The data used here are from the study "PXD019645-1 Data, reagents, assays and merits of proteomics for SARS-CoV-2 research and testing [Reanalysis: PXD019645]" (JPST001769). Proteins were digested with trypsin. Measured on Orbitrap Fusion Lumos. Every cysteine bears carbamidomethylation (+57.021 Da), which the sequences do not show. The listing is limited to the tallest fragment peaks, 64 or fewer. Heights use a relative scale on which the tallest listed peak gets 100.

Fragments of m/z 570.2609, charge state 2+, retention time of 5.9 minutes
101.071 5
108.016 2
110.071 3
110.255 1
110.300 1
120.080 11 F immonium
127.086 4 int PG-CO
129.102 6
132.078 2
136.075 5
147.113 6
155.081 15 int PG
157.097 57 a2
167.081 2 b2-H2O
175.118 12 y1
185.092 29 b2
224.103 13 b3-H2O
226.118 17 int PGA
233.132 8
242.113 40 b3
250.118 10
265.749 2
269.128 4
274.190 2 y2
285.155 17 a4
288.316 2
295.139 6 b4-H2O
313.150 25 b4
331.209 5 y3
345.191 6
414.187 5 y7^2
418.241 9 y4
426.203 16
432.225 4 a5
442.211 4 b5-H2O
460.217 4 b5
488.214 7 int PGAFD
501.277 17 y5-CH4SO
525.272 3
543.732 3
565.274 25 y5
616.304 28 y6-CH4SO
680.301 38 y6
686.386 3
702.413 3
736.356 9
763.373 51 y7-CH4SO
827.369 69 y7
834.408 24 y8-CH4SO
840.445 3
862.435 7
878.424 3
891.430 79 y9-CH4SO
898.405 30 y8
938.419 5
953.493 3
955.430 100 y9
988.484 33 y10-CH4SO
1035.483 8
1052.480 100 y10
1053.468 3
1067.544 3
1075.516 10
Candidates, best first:
#1 SPGAFDM[Oxidation]SGVR (0.99)
Elemental formula: C47H74N14O17S
Calculated monoisotopic mass: 1138.5077 Da
Error: -0.4 ppm
Backbone bonds with an ion: 10 of 10
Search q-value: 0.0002
Measured neutral mass: 1138.507 Da